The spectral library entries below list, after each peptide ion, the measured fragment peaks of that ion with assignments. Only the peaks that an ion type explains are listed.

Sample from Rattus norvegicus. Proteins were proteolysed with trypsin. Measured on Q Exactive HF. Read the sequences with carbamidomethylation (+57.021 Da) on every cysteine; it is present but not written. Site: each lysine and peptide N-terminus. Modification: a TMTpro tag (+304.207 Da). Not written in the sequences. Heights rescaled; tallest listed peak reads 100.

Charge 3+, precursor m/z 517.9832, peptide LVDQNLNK
215.103 6 internal-VD
244.093 8 internal-DQ
305.214 44 whole tag
390.304 17 a1
418.299 100 b1
451.320 58 y1
489.372 7 a2
548.336 14 y2-NH3
565.363 82 y2
632.394 74 b3
678.447 15 y3
732.457 8 a4
760.453 51 b4
846.500 9 a5
857.469 6 b5-NH3
874.494 44 b5
987.573 4 b6
P(correct): 99%

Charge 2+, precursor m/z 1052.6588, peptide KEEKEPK
305.214 14 whole tag
548.373 70 y2
737.517 22 b1
866.558 14 b2
995.602 17 b3
1109.719 16 y4
1238.762 14 y5
1367.805 21 y6
1427.905 19 b4
1528.950 19 a5
1556.947 100 b5
P(correct): 99%

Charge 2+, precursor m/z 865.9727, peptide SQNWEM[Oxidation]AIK
305.214 30 whole tag
364.251 7 a1
392.246 30 b1
451.320 100 y1
492.310 7 a2
520.305 24 b2
564.404 32 y2
606.352 10 a3
634.347 53 b3
635.441 39 y3
718.478 49 y4-CH4SO
782.477 16 y4
792.432 43 a4
820.426 49 b4
847.521 29 y5-CH4SO
911.518 12 y5
921.474 23 a5
949.469 76 b5
1032.507 41 b6-CH4SO
1033.599 22 y6-CH4SO
1096.505 20 b6
1097.599 8 y6
1103.544 52 b7-CH4SO
1147.643 15 y7-CH4SO
1167.542 26 b7
1216.628 48 b8-CH4SO
1275.709 8 y8-CH4SO
1280.629 25 b8
P(correct): 99%